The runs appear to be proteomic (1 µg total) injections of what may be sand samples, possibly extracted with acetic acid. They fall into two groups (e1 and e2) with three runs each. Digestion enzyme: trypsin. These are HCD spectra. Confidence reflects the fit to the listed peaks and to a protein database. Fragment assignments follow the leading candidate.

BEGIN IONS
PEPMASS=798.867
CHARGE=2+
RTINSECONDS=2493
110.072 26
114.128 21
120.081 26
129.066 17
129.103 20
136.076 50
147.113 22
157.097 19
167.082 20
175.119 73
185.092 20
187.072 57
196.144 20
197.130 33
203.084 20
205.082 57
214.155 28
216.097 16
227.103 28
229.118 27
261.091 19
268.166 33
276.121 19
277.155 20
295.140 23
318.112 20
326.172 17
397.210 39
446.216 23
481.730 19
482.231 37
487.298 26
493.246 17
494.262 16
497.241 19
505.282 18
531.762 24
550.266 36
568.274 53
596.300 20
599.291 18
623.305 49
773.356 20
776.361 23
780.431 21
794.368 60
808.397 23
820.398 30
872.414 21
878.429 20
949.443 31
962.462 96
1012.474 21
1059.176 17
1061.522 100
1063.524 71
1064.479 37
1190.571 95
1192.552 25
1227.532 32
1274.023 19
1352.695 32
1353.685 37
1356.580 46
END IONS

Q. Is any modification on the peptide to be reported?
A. No, none.

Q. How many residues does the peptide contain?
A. The peptide is 17 residues long.

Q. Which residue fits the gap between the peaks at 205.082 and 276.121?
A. Observed 71.039, residue mass 71.037, matched to alanine (A).

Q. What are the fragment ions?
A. {"205.082": "y_2", "276.121": "y_3", "129.066": "b_2", "497.241": "b_6", "568.274": "b_7", "794.368": "b_9", "962.462": "b_11", "1061.522": "b_12", "1190.571": "b_13", "187.072": "y_2-H2O", "295.140": "b_4-H2O", "550.266": "b_7-H2O", "776.361": "b_9-H2O", "268.166": "PAV internal", "318.112": "MAD internal", "397.210": "EPAV internal", "494.262": "PEPAV internal", "599.291": "PAVEMA internal", "623.305": "PEPAVE internal"}

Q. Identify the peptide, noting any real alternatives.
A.
#1 AGPSPSAPEPAVEMADA (99%)

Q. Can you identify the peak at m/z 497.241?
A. Identity of m/z 497.241: b_6 - the first 6 residues (AGPSPS), charge 1+.